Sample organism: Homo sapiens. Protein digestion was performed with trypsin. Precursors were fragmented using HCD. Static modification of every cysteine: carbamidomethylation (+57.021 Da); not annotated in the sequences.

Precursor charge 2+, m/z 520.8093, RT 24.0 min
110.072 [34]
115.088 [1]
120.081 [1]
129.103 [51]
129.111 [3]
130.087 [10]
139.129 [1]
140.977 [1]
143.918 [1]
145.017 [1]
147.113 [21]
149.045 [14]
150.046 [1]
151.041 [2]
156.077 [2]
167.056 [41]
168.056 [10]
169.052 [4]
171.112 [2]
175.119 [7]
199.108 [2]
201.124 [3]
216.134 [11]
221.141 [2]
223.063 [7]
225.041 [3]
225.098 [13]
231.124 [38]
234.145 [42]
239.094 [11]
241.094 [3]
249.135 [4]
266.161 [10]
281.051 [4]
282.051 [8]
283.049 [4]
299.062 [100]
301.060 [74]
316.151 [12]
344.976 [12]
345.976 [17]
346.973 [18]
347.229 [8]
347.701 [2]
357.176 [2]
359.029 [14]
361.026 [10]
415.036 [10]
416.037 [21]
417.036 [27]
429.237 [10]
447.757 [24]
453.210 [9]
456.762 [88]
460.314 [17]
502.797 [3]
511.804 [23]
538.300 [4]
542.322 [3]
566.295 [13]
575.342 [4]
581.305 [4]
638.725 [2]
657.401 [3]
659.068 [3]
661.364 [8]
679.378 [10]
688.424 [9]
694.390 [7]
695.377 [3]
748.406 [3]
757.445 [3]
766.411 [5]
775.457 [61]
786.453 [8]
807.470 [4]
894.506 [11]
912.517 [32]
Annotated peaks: 147.113 -> y1+ +K, 234.145 -> y2+ +S, 347.229 -> y3+ +L, 460.314 -> y4+ +L, 575.342 -> y5+ +D, 688.424 -> y6+ +L, 775.457 -> y7+ +S, 912.517 -> y8+ +H, 456.762 -> y8++, 266.161 -> b2+ +KH, 581.305 -> b5+ +SLD, 694.390 -> b6+ +L, 347.701 -> b6++, 807.470 -> b7+ +L, 894.506 -> b8+ +S, 447.757 -> b8++, 129.103 -> y1-H2O+, 130.087 -> y1-NH3+, 216.134 -> y2-H2O+, 757.445 -> y7-H2O+, 249.135 -> b2-NH3+, 511.804 -> p-H2O++, 201.124 -> internal SL, 225.098 -> internal HS, 316.151 -> internal SLD, 429.237 -> internal SLDL, 453.210 -> internal HSLD, 110.072 -> H immonium
Putative peptide: KHSLDLLSK
Confidence in the match: 0.99
Other possibilities: none
PTMs: none
Formula: C46H81N13O14
Share of listed intensity explained: 49%
Protein: Coiled-coil domain-containing protein 89 (CCDC89, Q8N998)
Position in protein: 353-361
Precursor neutral mass: 1039.604 Da
Stretches of unproven order: none